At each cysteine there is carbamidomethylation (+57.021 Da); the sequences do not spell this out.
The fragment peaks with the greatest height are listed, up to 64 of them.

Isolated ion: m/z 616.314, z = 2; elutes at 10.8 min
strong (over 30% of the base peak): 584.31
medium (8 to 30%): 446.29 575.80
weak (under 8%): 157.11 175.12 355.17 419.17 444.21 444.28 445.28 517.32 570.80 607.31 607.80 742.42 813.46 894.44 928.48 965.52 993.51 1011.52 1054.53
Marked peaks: 157.11 [y1-H2O], 175.12 [y1], 355.17 [b3-CH4SO], 419.17 [b3], 444.21 [b9++], 584.31 [precursor-CH4SO++], 607.31 [precursor-H2O++], 607.80 [precursor-NH3++], 742.42 [y8], 813.46 [y9], 894.44 [b10-CH4SO], 928.48 [y10], 993.51 [b11-CH4SO], 1011.52 [y11-CH4SO]
Ranking:
  RM(+15.99)DAPASAAAVR: 90%
Modified residues: oxidation on M2
Monoisotopic mass: 1230.6139 Da
Explained intensity: 81%
Bonds covered: 5 of 11
Species: Homo sapiens
Residues whose order the peaks leave open: R1-M2, P5-A9, A10-V11

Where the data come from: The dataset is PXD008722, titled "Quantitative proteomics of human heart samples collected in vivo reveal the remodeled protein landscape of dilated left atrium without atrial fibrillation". Sampled organism(s): Homo sapiens. Sample conditions: material: right atrium biopsy; clinical group: mitral valve regurgitation; fraction: 1. Peptides were produced with trypsin as the protease. The measurements used Q Exactive as the mass spectrometer and HCD for fragmentation.